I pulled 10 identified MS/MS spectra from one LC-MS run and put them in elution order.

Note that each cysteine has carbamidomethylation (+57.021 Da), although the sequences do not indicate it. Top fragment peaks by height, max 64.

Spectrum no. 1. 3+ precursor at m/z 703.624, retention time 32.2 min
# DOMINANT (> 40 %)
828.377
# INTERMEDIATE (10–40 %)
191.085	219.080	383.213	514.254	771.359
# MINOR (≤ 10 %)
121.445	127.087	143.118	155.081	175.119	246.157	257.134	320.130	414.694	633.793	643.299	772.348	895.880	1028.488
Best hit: M(ox)ATGEESDDESLGGAEMHAR, secure, 99%
PTMs: oxidation on M1; Calculated mass: 2107.8423 Da; Bonds covered: 10 of 19
Fragment annotation:
y8	828.377
b2	219.080
a2	191.085
y7	771.359
y4	514.254
y3	383.213
y5	643.299
y10	1028.488
b2-CH4SO	155.081
y2	246.157
y1	175.119
b3	320.130
y8²⁺	414.694

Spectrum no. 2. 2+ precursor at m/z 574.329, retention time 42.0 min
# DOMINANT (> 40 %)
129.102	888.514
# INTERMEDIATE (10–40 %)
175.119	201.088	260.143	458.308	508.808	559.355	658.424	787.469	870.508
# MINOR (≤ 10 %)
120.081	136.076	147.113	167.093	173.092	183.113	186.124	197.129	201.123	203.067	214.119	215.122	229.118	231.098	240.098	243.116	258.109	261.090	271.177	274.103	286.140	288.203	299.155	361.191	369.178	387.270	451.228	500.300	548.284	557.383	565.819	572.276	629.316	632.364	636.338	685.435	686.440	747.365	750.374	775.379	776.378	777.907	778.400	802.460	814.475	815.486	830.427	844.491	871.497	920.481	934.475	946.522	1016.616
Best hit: MKTEVTGLLR, secure, 99%
PTMs: none; Calculated mass: 1146.6431 Da; Bonds covered: 9 of 9
Fragment annotation:
y8	888.514
y7	787.469
y6	658.424
y1	175.119
y5	559.355
b2	260.143
y4	458.308
y8-H2O	870.508
y9²⁺	508.808
y2	288.203
internal VT	201.123
y9	1016.616
b3	361.191
internal TE	231.098
y2-NH3	271.177
internal EV	229.118
b7	747.365
b5-NH3	572.276
b2-NH3	243.116
precursor-NH3²⁺	565.819
y9-NH3²⁺	500.300
internal VT-H2O	183.113

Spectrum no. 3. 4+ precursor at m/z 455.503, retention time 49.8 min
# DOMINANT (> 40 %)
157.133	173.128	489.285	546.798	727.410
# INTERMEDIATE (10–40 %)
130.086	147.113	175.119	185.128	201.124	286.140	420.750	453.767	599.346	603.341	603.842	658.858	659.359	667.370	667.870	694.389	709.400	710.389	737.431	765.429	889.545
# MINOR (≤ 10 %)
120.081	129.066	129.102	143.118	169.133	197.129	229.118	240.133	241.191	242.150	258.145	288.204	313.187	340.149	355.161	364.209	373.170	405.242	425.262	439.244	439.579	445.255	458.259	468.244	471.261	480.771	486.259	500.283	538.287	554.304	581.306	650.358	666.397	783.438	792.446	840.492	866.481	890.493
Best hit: SLDGLQIDAPVREHLR, secure, 99%
PTMs: none; Calculated mass: 1817.9748 Da; Bonds covered: 13 of 15
Fragment annotation:
y8²⁺	489.285
a2	173.128
y9²⁺	546.798
y10²⁺ iso1	603.842
y10²⁺	603.341
y11-NH3²⁺ iso1	659.359
y7²⁺	453.767
y1	175.119
y11²⁺ iso1	667.870
b2	201.124
y11-NH3²⁺	658.858
y11²⁺	667.370
internal LDG	286.140
b4-H2O	355.161
internal PV	197.129
y11³⁺	445.255
y3	425.262
y8-NH3²⁺	480.771
y9-NH3²⁺	538.287
a5	458.259
b4	373.170
internal LD	229.118
b5-H2O	468.244
b5	486.259
y2	288.204
internal LQ	242.150
y6-NH3	792.446
internal PV-CO	169.133
y4	554.304
y15²⁺	866.481
y6²⁺	405.242

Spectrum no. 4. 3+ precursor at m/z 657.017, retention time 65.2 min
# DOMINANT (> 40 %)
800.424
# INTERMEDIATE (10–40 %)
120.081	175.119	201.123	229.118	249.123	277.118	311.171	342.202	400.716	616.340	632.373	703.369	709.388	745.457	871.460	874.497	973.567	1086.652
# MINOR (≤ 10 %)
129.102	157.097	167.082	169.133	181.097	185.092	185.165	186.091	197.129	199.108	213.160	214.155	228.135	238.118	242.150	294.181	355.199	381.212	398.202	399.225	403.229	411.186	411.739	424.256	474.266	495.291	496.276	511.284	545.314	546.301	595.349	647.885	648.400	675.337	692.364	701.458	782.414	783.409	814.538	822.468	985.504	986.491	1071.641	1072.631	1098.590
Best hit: FEPTLSPVNLAPSAAAIDR, secure, 99%
PTMs: none; Calculated mass: 1968.0316 Da; Bonds covered: 11 of 18
Fragment annotation:
y8	800.424
internal ID	229.118
y1	175.119
a2	249.123
y8²⁺	400.716
y7	703.369
imm. F	120.081
internal PVN	311.171
b8	871.460
b2	277.118
internal LS	201.123
y6	616.340
internal SPVN	398.202
internal PV	197.129
internal PTLS	399.225
internal PVNL	424.256
b9	985.504
y4	474.266
b6	675.337
internal PV-CO	169.133
b9 iso1	986.491
b10	1098.590
y8-NH3	783.409
internal PTLSPV	595.349
internal SP	185.092
internal NL	228.135
internal PTLSP	496.276
internal PT-H2O	181.097
y3	403.229
internal PT	199.108
internal PSAAAI	511.284
internal SP-CO	157.097
y8-H2O	782.414
internal SP-H2O	167.082
internal PVNLA	495.291

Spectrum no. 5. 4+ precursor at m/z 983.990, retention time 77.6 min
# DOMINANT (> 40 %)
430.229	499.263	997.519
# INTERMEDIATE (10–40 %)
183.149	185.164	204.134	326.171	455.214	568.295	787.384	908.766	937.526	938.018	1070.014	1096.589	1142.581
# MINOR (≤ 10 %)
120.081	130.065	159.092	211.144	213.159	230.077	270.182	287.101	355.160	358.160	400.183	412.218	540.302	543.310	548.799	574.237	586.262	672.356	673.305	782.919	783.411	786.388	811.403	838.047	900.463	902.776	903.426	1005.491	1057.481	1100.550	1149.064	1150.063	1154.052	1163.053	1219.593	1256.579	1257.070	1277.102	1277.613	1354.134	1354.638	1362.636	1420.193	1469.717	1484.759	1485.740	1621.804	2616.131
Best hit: IVSDEEIKADLAAEHPYQEWLDNGLVPLDELPEGK, secure, 99%
PTMs: none; Calculated mass: 3931.9367 Da; Bonds covered: 20 of 34
Fragment annotation:
y9	997.519
y4	430.229
y9²⁺	499.263
b24³⁺	908.766
b19²⁺	1070.014
y10	1096.589
y7	787.384
y2	204.134
internal PLD	326.171
a2	185.164
internal PL-CO	183.149
internal PLDE	455.214
internal PLDEL	568.295
b20²⁺	1163.053
imm. W	159.092
internal DNG	287.101
y5	543.310
b2	213.159
y8	900.463
internal PL	211.144
b24²⁺	1362.636
y10²⁺	548.799
y6	672.356
b7	786.388
b18²⁺	1005.491
b15	1621.804
b22²⁺ iso1	1277.613
y4-H2O	412.218
b24-NH3²⁺ iso1	1354.638
b15²⁺	811.403
b6	673.305
b21²⁺	1219.593
internal DN	230.077
internal LDNG	400.183
b24-NH3²⁺	1354.134
b14 iso1	1485.740
internal LDE	358.160
internal GLV	270.182
b22²⁺	1277.102
b10	1100.550
b14	1484.759
b20-H2O²⁺	1154.052

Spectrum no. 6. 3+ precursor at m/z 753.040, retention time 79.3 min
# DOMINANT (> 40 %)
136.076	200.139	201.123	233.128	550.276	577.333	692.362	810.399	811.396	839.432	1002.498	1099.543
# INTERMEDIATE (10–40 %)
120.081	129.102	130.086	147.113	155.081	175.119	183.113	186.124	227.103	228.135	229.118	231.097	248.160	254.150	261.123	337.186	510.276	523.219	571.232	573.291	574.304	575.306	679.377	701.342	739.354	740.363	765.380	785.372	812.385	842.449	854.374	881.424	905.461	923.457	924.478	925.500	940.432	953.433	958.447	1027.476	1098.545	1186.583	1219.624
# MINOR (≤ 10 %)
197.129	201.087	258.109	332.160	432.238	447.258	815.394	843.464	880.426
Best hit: LDGSTNLGAEISPYFDSMLVK, secure, 99%
PTMs: none; Calculated mass: 2256.0984 Da; Bonds covered: 10 of 20
Fragment annotation:
y9	1099.543
internal NL-CO	200.139
internal PY-CO	233.128
y7	839.432
b9-H2O	811.396
imm. Y	136.076
y9²⁺	550.276
y6	692.362
a2	201.123
y8	1002.498
y5	577.333
internal PYFD	523.219
imm. F	120.081
y1	147.113
b8-H2O	740.363
y10	1186.583
internal NL	228.135
b10	958.447
y1-H2O	129.102
b2	229.118
internal PY	261.123
y1-NH3	130.086
b10-H2O	940.432
b7	701.342
b6-NH3	571.232
b9-NH3	812.385
internal SML	332.160
internal AE	201.087
internal GAE	258.109

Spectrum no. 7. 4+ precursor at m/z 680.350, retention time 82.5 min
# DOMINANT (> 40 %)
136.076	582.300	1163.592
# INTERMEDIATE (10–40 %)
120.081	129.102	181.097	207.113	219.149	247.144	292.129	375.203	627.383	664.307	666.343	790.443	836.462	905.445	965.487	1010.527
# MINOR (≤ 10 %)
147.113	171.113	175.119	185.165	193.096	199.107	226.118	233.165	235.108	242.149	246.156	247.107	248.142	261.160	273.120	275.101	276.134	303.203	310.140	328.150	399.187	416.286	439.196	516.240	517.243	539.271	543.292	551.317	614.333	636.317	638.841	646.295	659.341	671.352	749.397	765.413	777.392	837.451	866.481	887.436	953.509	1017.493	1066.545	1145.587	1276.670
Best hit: AYGPAGFLQYQFVIPTEAVDEFKK, secure, 99%
PTMs: none; Calculated mass: 2717.3741 Da; Bonds covered: 14 of 23
Fragment annotation:
imm. Y	136.076
y10	1163.592
y10²⁺	582.300
a2	207.113
imm. F	120.081
internal FV	247.144
b3	292.129
internal FV-CO	219.149
b9	905.445
b7	664.307
y1-H2O	129.102
internal PT-H2O	181.097
y5	666.343
y8	965.487
internal QFV	375.203
y9	1066.545
internal YQF	439.196
y11	1276.670
b2	235.108
internal PT	199.107
y11²⁺	638.841
internal AV	171.113
internal LQ	242.149
b7-H2O	646.295
y6	765.413
a7	636.317
y4	551.317
b6	517.243
y1	147.113
a8	749.397
internal QF	276.134
internal GPA	226.118
b8	777.392
internal PTEA	399.187
y10-H2O	1145.587
internal FL	261.160
internal PTE	328.150
internal QF-CO	248.142
internal PAGFLQ	614.333
internal PTE-H2O	310.140
internal FL-CO	233.165
b9-H2O	887.436

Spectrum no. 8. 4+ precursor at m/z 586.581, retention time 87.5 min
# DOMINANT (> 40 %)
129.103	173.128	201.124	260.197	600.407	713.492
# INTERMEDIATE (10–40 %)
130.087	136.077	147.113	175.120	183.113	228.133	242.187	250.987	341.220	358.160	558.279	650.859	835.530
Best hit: ISLEDLDSALKETSQLNLILK, probable, 90%
PTMs: none; Calculated mass: 2342.2945 Da; Bonds covered: 6 of 20
Fragment annotation:
a2	173.128
b2	201.124
y6	713.492
y2	260.197
y1-H2O	129.103
y5	600.407
internal LNL	341.220
y1	147.113
b2-H2O	183.113
y2-H2O	242.187
internal LN	228.133
internal LED	358.160
b5	558.279
y1-NH3	130.087

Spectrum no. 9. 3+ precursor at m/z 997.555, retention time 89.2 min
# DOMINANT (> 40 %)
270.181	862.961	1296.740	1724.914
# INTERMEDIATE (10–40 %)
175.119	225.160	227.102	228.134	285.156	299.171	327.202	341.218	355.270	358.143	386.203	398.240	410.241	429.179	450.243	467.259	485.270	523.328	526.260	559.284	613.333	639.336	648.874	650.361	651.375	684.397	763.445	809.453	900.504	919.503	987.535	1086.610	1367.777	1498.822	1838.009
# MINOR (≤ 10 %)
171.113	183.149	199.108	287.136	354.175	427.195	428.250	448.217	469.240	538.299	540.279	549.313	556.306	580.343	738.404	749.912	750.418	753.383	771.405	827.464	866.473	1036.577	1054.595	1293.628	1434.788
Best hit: VGIIGTGASAVQVIPEMAPIVSHLTVFQR, secure, 99%
PTMs: none; Calculated mass: 2989.6423 Da; Bonds covered: 16 of 28
Fragment annotation:
y15	1724.914
y11	1296.740
y15²⁺	862.961
b3	270.181
y8	987.535
y11²⁺	648.874
internal VQV	327.202
internal PE	227.102
internal VQ	228.134
internal PEM	358.143
internal PEMA	429.179
y12	1367.777
y16²⁺	919.503
y7	900.504
y9	1086.610
b10-H2O	809.453
y6	763.445
y5	650.361
y8-H2O²⁺	485.270
internal SAVQ	386.203
y16	1838.009
y3	450.243
y5 iso1	651.375
y12²⁺	684.397
internal AVQV	398.240
internal AVQ	299.171
y1	175.119
b6-H2O	523.328
y13	1498.822
internal QVI	341.218
b12	1054.595
b10	827.464
y4	549.313
internal GTGA	287.136
b7-H2O	580.343
b12-H2O	1036.577
y13²⁺ iso1	750.418
y13²⁺	749.912
internal GI	171.113
internal PE-CO	199.108

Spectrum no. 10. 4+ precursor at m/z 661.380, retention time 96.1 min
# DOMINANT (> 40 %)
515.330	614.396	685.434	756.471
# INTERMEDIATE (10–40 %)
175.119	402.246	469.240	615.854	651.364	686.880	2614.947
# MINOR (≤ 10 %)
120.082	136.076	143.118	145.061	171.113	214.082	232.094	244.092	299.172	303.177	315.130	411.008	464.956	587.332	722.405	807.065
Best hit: SGSLAAPLLTHLAINEAGAVAAVLVQR, probable, 90%
PTMs: none; Calculated mass: 2641.4915 Da; Bonds covered: 9 of 26
Fragment annotation:
y7	756.471
y6	685.434
y4	515.330
y5	614.396
y3	402.246
b6-H2O	469.240
y1	175.119
internal NE	244.092
internal AV	171.113
b3	232.094
internal NEA	315.130
y2	303.177
internal AIN	299.172
b3-H2O	214.082
internal AV-CO	143.118
b2	145.061

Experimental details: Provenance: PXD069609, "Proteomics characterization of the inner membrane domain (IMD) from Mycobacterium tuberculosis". The origin of the sample is Mycobacterium tuberculosis TBR27. Experimental condition: material: inner membrane domain fraction; medium: Middlebrook 7H9 with OADC. The protease here was trypsin. Source instrument: Q Exactive.